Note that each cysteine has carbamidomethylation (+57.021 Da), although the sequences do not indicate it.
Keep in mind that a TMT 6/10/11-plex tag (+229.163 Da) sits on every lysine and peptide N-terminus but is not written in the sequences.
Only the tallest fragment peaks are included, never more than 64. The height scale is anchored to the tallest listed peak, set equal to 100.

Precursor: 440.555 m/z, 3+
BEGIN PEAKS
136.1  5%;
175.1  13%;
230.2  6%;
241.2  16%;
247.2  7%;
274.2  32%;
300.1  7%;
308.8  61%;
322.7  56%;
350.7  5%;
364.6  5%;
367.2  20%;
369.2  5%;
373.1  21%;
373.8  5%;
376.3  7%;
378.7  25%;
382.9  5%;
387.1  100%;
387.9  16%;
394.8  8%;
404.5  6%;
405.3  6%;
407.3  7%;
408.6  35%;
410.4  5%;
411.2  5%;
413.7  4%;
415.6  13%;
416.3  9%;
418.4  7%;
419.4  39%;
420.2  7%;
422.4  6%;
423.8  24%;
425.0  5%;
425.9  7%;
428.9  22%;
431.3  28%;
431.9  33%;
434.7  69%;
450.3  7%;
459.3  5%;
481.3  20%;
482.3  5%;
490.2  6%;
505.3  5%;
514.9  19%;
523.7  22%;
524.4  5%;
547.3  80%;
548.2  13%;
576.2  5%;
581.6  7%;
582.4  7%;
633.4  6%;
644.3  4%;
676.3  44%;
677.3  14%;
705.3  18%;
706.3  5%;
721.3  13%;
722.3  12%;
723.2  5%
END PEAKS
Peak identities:
136.1,imm. Y
175.1,y1
241.2,b2^2
274.2,y2
322.7,b3^2
367.2,b1
387.1,b4^2
415.6,b5^2
434.7,precursor-18^3
459.3,b6^2
481.3,b2
482.3,b2 M+1
490.2,y4
514.9,b7-18^2
523.7,b7^2
547.3,y5
548.2,y5 M+1
644.3,b3
676.3,y6
677.3,y6 M+1
Top hit: HNYEGSEVR
How sure: confident, 99%
PTMs: only the fixed ones
Formula: C53[13C]4H87N16[15N]O19
Explained intensity: 51%
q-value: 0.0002
Order taken from the database: none

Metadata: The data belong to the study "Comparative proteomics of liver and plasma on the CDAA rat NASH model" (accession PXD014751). In terms of species, the sample is from Rattus norvegicus. Digested with trypsin. These are CID spectra acquired on Orbitrap Fusion Lumos. Expect fragment mass errors of up to 0.5 m/z.